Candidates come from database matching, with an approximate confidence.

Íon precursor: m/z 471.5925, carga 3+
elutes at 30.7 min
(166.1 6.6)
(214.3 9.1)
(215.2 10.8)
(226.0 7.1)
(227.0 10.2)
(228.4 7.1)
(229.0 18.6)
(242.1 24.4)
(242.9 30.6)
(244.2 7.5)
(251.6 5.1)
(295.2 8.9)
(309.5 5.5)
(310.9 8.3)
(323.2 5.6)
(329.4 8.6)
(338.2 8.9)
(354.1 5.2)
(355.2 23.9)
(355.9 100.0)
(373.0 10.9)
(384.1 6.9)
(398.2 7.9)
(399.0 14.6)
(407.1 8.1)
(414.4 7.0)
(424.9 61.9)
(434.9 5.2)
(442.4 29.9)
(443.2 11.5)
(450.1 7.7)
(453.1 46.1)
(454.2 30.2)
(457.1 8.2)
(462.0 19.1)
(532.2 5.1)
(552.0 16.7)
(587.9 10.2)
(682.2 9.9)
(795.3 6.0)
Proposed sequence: M[Oxidation]YSVGKIPGGFIK
How sure: 90%
Runners-up: -
Monoisotopic mass: 1411.7534 Da; Mass error: +1.6 ppm; Bonds covered: 4 of 12; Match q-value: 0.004
Assigned peaks: 407.1 [y3+]; 309.5 [y6++]; 552.0 [y11++]; 310.9 [b2+]; 682.2 [b6+]; 795.3 [b7+]; 242.1 [y2-H2O+]

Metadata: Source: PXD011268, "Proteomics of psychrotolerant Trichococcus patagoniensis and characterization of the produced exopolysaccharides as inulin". The sample was obtained from Trichococcus patagoniensis. Recorded for this sample: strain: DSM 18806T; material: cells; treatment: growth at 30 °C; extract: French press lysate, in-gel tryptic digest; fraction: gel slice a. Proteins were subjected to digestion with trypsin. Instrument: LTQ Orbitrap; fragmentation: CID. Fragments were measured at unit resolution, so match them within 0.5 m/z.